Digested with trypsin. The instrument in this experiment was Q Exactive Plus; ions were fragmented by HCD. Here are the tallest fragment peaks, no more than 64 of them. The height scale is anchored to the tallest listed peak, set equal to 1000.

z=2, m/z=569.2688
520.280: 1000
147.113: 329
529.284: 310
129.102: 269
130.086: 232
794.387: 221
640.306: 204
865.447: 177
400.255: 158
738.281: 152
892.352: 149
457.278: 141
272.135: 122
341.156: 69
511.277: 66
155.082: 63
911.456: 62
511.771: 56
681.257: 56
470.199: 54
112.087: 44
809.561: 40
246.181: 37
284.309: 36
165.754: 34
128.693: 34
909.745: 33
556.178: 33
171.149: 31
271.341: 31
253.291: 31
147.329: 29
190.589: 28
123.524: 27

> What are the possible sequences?
RDS[Phospho]ELGPGVK (prob. 0.99)

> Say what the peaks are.
147.113 y1, 246.181 y2, 400.255 y4, 457.278 y5, 272.135 b2, 681.257 b5, 738.281 b6, 892.352 b8, 129.102 y1-H2O, 130.086 y1-NH3, 341.156 b3-H3PO4, 470.199 b4-H3PO4, 640.306 b6-H3PO4, 794.387 b8-H3PO4, 520.280 precursor-H3PO4²⁺, 155.082 int. GP, 112.087 imm R-NH3

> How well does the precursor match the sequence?
The calculated m/z is 569.2686, so the error is +0.3 ppm.

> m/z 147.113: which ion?
The m/z 147.113 peak is y1, meaning the last residue (K), charge 1+.